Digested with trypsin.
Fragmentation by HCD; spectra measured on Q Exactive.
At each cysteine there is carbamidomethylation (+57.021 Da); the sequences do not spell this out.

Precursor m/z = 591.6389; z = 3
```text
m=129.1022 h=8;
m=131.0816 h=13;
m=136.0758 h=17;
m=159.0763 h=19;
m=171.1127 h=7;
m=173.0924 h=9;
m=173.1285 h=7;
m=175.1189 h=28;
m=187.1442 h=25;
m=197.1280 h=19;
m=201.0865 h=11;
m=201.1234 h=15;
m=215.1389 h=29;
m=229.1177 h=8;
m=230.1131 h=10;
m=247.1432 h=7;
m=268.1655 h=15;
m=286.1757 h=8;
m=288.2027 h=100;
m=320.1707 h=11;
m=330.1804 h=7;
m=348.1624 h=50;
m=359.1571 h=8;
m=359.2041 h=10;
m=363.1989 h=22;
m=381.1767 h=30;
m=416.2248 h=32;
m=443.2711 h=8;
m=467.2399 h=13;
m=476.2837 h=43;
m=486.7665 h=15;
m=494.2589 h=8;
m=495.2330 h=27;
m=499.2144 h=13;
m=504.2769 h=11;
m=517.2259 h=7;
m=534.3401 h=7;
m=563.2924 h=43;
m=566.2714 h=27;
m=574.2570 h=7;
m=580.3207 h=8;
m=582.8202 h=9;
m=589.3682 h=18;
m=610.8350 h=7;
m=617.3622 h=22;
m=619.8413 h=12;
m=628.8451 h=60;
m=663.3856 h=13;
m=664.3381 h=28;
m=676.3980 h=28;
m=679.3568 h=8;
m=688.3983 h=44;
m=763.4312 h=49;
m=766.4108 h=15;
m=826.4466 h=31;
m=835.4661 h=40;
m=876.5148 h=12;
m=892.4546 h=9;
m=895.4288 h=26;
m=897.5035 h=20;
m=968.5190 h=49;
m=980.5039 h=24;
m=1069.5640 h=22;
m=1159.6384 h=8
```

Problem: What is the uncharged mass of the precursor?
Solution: 1771.895 Da, from (m/z − 1.00728) × 3.

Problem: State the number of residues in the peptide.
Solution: Number of residues: 18.

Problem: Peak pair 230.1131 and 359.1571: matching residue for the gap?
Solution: The residue mass of glutamate (E) is 129.0426, which matches the gap of 129.0440.

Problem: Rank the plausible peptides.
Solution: SAAEGTPPGELSSLLTSR (very strong, 99%)

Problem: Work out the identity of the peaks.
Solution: 628.8451 = y12 2+, 763.4312 = y7, 476.2837 = y4, 381.1767 = internal-PPGE, 175.1189 = y1, 676.3980 = y6, 363.1989 = y3, 159.0763 = b2, 589.3682 = y5, 499.2144 = b6-H2O, 131.0816 = a2, 876.5148 = y8, 619.8413 = y12-H2O 2+, 230.1131 = b3, 494.2589 = internal-PPGEL, 359.1571 = b4, 580.3207 = y11 2+, 1159.6384 = y11, 517.2259 = b6

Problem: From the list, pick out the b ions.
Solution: b2, b3, b4 and b6.

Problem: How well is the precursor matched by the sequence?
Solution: The error is -0.2 ppm relative to the theoretical m/z of 591.6390.